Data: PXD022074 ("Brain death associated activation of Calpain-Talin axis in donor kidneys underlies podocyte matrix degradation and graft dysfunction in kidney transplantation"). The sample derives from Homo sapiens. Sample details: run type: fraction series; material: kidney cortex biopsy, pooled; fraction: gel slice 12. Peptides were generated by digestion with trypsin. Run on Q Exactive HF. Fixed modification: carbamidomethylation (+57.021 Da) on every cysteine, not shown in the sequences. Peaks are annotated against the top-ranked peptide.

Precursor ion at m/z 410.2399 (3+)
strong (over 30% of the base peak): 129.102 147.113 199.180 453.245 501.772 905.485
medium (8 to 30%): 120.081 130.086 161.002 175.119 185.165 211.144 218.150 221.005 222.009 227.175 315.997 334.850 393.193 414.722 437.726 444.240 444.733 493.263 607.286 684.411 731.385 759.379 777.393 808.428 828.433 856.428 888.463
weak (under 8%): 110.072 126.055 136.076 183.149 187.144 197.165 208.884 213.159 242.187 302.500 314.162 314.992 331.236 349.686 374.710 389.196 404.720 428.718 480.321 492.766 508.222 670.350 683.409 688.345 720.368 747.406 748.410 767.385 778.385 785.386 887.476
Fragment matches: 120.081 immonium F, 129.102 y(1)-H2O, 130.086 y(1)-NH3, 147.113 y(1), 183.149 internal IP-CO, 199.180 a(2), 211.144 internal IP, 218.150 y(2), 227.175 b(2), 302.500 y(8)^3, 334.850 y(9)^3, 404.720 y(7)^2, 444.240 y(8)-H2O^2, 444.733 y(8)-NH3^2, 453.245 y(8)^2, 492.766 y(9)-H2O^2, 493.263 y(9)-NH3^2, 501.772 y(9)^2, 688.345 internal PFREAS, 808.428 y(7), 887.476 y(8)-H2O, 888.463 y(8)-NH3, 905.485 y(8)
Proposed peptides:
1. LIPPFREASAK, near certain, 99%
Molecular formula: C57H93N15O15
Error: +0.3 ppm
Share of listed intensity explained: 67%
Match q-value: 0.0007
Source protein: Formimidoyltransferase-cyclodeaminase (FTCD, O95954)
Location: 394-404
Observed mass: 1227.698 Da